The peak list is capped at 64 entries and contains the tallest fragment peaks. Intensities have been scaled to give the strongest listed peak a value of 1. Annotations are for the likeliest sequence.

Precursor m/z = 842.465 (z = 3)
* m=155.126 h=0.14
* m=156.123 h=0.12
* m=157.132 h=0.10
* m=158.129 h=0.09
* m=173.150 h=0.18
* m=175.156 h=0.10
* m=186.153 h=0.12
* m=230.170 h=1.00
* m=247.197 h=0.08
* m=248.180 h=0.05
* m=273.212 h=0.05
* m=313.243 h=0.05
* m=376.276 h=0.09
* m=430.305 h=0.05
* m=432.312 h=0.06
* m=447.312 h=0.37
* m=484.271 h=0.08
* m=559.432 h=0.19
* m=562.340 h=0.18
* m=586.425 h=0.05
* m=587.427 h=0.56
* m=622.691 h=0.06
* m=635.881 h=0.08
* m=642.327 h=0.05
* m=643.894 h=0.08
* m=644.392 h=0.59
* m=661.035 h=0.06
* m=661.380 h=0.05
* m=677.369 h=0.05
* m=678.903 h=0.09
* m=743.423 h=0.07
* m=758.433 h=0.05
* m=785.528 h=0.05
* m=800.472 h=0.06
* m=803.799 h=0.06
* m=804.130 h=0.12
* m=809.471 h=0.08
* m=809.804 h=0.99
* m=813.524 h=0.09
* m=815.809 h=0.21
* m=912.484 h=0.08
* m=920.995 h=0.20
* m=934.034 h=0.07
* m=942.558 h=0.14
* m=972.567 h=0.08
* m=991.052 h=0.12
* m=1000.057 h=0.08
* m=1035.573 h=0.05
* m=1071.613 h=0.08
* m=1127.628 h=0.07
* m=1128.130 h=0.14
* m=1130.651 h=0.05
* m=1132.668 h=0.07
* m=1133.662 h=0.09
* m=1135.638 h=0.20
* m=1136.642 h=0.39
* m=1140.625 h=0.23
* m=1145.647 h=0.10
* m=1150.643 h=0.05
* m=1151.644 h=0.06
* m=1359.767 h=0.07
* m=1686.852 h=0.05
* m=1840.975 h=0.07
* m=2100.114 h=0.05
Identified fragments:
| m/z | ion |
|---|---|
| 376.276 | y1 +K[+229.1629] |
| 447.312 | y2 +A |
| 562.340 | y3 +D |
| 677.369 | y4 +D |
| 644.392 | y7^2 +PRK[+229.1629] |
| 587.427 | b1 +[+229.1629]-K[+229.1629] |
| 813.524 | b3 +PE |
| 942.558 | b4 +E |
| 1071.613 | b5 +E |
| 635.881 | y7-NH3^2 |
| 678.903 | y8-H3PO4^2 |
| 743.423 | y9-H3PO4^2 |
| 1840.975 | y12-H3PO4 |
| 920.995 | y12-H3PO4^2 |
| 1140.625 | b6-H3PO4 |
| 991.052 | b11-H3PO4^2 |
| 559.432 | a1 |
| 785.528 | a3 |
| 809.804 | parent-H3PO4^3 |
| 230.170 | intact tag |
Best hit: [+229.1629]-K[+229.1629]PEEES[+79.9663]PRK[+229.1629]DDAK[+229.1629]
Probability: 99%
Molecular formula: C95[13C]16H186N23[15N]4O36P
Calculated monoisotopic mass: 2524.3710 Da
Explained intensity: 57%
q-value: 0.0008
Taxon: Homo sapiens
Neutral mass: 2524.373 Da

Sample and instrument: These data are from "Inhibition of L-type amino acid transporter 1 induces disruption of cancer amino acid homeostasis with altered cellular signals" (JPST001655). The sample derives from Homo sapiens. Sample details: material: biliary tract cancer cells; strain: KKU-100; time: 15 min; extract: Fe(III)-IMAC phosphopeptide enrichment. The protein sample was treated with trypsin for digestion. The instrument in this experiment was Q Exactive.